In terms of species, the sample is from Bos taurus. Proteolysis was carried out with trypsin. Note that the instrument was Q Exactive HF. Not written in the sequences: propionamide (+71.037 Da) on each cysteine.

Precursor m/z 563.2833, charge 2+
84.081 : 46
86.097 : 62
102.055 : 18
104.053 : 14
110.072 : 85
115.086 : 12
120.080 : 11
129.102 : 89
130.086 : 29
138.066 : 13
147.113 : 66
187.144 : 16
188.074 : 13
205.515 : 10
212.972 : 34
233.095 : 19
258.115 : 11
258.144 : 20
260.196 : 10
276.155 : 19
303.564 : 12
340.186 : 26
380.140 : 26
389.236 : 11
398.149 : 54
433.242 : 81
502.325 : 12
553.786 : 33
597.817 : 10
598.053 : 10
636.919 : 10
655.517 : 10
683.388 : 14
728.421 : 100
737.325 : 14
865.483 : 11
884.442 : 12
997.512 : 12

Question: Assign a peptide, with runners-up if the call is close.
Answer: {"MEHPELLEK": "almost certain"}

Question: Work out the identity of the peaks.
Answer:
immonium K-NH3	84.081
immonium L/I	86.097
immonium E	102.055
immonium M	104.053
immonium H	110.072
y1-H2O+	129.102
y1-NH3+	130.086
y1+	147.113
a2+	233.095
y2-H2O+	258.144
y2+	276.155
internal-PEL	340.186
b3-H2O+	380.140
y3+	389.236
b3+	398.149
y7++	433.242
y4+	502.325
y6+	728.421
b6+	737.325
y7+	865.483

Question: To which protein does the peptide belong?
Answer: Glutathione S-transferase kappa (GSTK1, A0AAA9TW47), residues 108 to 116.